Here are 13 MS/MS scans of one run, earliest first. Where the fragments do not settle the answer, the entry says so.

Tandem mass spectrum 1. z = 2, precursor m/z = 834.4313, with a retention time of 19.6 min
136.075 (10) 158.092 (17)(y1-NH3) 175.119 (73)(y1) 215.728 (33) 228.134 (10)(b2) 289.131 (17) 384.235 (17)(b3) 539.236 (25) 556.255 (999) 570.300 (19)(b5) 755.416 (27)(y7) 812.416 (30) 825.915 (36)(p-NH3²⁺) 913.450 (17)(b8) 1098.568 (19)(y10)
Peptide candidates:
1) VQRGENQTPVQGQAR: probable

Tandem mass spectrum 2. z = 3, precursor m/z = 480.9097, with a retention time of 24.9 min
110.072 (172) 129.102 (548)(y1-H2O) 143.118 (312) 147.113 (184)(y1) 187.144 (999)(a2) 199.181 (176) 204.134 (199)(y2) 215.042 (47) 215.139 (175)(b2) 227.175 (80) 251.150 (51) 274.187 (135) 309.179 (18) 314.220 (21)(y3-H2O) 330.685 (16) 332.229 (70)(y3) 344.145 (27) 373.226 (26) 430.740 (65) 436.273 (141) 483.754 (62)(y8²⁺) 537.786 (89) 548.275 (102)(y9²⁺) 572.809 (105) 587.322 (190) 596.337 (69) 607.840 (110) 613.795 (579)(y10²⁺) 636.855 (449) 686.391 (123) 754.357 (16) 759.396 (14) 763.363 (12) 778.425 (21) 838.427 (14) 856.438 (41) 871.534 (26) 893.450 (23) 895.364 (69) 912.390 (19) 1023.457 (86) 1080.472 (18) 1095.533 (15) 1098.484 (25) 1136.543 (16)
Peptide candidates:
1) TLMEERYGEKGK: confident

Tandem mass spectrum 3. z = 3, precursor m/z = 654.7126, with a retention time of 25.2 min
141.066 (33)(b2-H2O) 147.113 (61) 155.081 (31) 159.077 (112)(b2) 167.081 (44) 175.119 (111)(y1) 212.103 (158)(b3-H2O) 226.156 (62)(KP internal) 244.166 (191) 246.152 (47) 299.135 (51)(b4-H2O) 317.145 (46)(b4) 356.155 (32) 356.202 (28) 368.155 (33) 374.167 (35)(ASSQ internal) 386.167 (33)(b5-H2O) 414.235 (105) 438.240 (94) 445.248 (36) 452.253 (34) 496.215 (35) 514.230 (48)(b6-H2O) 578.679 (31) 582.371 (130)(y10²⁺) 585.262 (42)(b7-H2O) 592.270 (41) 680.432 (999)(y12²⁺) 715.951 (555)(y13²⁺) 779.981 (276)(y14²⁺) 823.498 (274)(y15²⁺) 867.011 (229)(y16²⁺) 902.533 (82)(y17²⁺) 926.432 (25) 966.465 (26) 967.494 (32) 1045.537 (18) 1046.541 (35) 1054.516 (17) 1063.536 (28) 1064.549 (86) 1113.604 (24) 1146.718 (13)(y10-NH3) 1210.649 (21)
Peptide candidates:
1) ASASSQAPVPVKRPVKPSR: probable

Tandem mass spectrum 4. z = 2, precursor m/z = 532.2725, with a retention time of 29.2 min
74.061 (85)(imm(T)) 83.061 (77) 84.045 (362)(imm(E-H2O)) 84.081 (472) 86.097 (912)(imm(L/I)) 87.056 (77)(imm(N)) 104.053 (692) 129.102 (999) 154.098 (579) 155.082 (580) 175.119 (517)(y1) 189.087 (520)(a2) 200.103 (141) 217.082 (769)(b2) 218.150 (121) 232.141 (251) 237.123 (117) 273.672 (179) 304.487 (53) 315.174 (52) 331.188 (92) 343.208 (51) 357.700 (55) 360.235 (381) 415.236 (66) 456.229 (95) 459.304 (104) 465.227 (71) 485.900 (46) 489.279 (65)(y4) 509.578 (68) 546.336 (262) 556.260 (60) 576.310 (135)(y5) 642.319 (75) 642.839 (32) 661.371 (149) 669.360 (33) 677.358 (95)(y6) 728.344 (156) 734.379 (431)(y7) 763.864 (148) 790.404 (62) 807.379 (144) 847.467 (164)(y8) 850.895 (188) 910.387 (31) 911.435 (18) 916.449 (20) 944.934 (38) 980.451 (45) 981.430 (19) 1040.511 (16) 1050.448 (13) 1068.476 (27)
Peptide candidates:
1) SEIGTSSLNR: confident

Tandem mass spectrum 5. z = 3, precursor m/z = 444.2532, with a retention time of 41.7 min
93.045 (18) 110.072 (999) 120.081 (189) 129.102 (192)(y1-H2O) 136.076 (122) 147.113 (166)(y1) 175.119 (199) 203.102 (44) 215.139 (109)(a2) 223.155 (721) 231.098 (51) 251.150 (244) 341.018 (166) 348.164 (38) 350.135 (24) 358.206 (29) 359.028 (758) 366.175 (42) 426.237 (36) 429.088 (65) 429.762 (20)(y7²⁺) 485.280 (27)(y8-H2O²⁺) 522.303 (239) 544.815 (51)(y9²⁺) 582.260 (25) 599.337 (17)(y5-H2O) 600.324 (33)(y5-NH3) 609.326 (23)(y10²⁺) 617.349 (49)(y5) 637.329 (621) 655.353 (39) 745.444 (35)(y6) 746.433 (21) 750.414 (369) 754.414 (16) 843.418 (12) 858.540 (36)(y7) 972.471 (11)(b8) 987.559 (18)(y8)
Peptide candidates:
1) IETELKEELVK: probable

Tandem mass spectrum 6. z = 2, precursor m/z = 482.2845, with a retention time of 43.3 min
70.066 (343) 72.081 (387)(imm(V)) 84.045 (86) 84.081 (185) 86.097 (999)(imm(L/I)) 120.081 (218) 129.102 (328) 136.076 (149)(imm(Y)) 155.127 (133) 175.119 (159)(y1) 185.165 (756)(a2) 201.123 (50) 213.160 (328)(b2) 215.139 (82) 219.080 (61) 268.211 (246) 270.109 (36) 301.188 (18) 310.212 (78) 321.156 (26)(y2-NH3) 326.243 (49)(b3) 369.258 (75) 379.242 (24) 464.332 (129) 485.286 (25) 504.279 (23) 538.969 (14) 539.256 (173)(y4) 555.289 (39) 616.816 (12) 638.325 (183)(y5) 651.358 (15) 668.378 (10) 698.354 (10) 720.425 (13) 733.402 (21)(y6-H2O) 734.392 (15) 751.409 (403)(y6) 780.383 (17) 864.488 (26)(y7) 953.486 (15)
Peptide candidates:
1) VILVSNYR: confident

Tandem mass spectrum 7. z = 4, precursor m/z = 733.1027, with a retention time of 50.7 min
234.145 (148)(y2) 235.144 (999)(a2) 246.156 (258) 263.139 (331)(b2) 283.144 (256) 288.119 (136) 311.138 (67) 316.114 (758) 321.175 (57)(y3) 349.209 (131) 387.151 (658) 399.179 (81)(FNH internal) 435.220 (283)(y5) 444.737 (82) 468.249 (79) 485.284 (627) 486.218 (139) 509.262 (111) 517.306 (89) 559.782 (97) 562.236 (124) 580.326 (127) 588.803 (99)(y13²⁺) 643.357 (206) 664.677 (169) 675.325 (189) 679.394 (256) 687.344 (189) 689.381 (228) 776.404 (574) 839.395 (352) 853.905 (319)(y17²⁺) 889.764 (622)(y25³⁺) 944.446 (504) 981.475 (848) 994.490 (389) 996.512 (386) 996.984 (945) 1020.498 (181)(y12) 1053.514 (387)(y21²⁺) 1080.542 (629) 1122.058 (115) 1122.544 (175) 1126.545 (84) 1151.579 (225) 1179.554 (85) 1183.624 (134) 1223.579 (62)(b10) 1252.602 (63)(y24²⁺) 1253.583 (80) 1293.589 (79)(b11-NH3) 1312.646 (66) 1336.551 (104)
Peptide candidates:
1) VYYFNHITNASQWERPSGGSTVGGSSK: probable

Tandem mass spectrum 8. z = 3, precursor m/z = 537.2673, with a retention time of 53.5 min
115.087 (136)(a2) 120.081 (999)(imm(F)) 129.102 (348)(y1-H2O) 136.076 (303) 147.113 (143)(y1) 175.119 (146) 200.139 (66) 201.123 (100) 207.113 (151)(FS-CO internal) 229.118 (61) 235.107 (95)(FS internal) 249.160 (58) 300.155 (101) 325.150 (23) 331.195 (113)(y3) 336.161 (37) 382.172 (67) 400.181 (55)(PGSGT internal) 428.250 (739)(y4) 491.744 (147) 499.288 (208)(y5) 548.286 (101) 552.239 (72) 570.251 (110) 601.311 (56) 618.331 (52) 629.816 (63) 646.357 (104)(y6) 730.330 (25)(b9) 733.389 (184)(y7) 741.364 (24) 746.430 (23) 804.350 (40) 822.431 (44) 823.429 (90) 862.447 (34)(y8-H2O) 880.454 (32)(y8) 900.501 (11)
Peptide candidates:
1) AAPGSGTSTFSFAPPSK: probable

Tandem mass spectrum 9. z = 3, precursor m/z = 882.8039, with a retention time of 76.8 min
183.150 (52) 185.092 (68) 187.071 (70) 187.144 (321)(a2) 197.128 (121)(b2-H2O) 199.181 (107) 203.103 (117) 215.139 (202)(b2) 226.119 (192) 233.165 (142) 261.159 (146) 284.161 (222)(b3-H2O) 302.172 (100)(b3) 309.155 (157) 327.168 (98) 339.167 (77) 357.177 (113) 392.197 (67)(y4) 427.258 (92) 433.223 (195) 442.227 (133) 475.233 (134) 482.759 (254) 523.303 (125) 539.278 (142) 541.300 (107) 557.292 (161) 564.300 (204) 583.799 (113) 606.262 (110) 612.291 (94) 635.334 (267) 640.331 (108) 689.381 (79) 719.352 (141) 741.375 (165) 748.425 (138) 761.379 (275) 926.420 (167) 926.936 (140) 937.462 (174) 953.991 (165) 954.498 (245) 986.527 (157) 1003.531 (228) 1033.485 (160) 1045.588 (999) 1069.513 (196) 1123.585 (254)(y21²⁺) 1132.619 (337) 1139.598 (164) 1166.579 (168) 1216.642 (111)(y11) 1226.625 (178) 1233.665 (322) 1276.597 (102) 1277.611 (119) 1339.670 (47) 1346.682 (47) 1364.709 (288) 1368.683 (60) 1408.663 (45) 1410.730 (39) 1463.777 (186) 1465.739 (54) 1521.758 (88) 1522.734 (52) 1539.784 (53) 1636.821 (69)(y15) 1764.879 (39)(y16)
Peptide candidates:
1) TISVPDVAVKGEFSGYHLLLQGMGK: probable

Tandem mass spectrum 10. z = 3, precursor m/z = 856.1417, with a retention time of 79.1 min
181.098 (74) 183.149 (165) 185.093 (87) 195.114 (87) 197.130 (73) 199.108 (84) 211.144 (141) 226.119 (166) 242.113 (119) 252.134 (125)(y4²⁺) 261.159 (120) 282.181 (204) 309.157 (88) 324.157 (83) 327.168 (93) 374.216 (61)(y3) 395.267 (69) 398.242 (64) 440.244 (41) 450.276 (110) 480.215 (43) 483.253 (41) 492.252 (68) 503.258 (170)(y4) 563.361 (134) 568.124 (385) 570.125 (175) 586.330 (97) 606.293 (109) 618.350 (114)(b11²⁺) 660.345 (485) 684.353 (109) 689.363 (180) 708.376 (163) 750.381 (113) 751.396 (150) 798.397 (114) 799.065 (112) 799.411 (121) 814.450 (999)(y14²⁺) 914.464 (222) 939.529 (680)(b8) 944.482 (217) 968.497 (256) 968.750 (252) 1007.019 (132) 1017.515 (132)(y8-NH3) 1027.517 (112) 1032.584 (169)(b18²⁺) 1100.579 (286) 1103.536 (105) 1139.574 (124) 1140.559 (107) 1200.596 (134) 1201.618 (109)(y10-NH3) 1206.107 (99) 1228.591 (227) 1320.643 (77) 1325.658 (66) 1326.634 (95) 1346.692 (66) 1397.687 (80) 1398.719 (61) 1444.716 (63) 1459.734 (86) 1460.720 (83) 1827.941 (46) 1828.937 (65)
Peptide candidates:
1) RLLQVVDDPQALAIFLRDEQAR: possible

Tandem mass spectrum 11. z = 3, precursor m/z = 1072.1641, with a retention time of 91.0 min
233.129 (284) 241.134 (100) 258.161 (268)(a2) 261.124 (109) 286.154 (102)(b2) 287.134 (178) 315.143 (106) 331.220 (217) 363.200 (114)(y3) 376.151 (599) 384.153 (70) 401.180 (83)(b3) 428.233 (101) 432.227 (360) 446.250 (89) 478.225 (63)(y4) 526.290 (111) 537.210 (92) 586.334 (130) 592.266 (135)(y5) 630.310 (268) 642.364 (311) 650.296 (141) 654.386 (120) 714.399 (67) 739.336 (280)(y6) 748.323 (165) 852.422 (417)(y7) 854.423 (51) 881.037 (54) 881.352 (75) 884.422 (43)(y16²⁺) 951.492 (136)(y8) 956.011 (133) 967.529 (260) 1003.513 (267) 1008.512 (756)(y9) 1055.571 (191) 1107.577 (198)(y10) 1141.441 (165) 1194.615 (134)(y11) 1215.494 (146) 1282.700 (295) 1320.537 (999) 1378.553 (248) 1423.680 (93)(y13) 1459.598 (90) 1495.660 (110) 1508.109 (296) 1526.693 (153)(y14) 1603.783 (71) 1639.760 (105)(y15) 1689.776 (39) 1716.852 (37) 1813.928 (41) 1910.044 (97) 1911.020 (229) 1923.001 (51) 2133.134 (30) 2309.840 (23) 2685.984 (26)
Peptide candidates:
1) WVDYSDKYGLGYQLCDNSVGVLFNDSTR: confident
Further peaks fit a co-eluting peptide: TGQFCLPVSLEKPPQAYSVLSPEVPLPGMK [z=3] - b3 = 287.134 | y4 = 432.227 | b5 = 537.210 | y6 = 642.364 | b6 = 650.296 | y9 = 967.529

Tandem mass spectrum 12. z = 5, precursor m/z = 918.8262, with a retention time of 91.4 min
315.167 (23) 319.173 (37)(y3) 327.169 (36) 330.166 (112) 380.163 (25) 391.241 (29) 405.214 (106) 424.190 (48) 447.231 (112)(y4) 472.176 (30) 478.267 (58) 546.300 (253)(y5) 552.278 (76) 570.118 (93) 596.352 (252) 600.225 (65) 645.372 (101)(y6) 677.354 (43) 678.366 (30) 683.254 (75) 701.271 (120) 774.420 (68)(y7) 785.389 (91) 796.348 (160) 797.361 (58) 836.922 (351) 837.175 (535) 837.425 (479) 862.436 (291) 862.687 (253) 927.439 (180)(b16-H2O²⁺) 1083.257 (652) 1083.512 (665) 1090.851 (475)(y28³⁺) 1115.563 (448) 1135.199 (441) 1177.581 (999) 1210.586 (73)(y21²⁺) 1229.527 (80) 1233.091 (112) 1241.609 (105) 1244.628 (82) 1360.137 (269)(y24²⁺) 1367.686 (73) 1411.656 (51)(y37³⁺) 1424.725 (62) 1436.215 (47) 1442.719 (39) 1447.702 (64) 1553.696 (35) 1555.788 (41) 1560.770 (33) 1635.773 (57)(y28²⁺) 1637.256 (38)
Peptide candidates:
1) MEPNCAICTLLMPYYKPDSSKEENDSRWETAVNEVVQSGR: possible

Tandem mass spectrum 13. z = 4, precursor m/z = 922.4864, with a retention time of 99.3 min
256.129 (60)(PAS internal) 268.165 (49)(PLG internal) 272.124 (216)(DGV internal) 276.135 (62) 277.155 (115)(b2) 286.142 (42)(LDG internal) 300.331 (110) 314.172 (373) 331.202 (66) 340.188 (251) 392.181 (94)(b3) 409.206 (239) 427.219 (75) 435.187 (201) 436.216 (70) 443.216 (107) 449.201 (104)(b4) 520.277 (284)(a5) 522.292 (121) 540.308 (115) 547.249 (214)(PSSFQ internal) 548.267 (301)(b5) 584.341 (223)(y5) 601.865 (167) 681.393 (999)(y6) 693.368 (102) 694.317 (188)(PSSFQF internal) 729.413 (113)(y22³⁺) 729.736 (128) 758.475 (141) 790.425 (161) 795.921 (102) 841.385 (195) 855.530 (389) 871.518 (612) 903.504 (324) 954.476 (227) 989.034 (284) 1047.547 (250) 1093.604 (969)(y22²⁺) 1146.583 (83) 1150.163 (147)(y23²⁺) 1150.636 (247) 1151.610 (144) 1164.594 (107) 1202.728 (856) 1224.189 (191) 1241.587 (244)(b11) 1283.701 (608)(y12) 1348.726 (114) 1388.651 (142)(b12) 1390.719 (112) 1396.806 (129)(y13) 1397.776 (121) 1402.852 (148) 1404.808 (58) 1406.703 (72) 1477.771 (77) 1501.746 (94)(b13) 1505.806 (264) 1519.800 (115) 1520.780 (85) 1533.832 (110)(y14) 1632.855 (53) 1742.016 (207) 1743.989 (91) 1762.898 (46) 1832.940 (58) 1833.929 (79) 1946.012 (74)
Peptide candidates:
1) YLDGVPSSFQFFLPLGSGGALHLPASSFLPPPKDK: probable

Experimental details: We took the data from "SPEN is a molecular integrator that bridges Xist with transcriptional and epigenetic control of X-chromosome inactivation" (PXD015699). The material is from Mus musculus. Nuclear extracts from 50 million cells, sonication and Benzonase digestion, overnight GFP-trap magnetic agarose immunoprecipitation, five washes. The enzyme used for digestion was trypsin. Fragmentation: HCD; instrument: Q Exactive HF-X.